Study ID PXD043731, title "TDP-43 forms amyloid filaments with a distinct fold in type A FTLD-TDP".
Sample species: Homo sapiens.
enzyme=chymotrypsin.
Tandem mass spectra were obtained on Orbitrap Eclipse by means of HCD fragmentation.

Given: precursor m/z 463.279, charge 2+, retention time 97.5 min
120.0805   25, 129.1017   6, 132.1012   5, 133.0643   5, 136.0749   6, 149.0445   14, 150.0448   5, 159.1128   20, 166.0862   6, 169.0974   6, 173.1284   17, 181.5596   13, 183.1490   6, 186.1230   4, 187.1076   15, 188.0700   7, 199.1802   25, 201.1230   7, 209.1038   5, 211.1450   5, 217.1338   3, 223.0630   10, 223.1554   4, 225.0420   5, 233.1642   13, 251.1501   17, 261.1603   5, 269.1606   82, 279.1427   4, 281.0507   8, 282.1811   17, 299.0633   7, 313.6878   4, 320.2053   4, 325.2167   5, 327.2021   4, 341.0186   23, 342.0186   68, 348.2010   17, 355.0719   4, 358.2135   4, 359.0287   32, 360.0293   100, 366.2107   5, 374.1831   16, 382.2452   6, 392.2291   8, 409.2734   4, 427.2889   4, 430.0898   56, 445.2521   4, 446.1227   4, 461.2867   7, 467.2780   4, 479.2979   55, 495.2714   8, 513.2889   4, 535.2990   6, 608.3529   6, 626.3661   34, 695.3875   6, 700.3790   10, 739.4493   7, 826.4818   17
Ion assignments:
269.1606 y2
479.2979 y4
626.3661 y5
120.0805 imm F
159.1128 a2
348.2010 int(PIH)
826.4818 y7
282.1811 b3-H2O
251.1501 y2-H2O
187.1076 b2
495.2714 int(FPIH)
461.2867 y4-H2O
739.4493 y6
169.0974 b2-H2O
382.2452 y3
132.1012 y1
358.2135 int(LFP)
313.6878 y5²⁺
Shortlist:
- VSLFPIHL	secure, 99%
Explained intensity: 38%; Bonds covered: 7 of 7; Species: Homo sapiens; Residues whose order the peaks leave open: none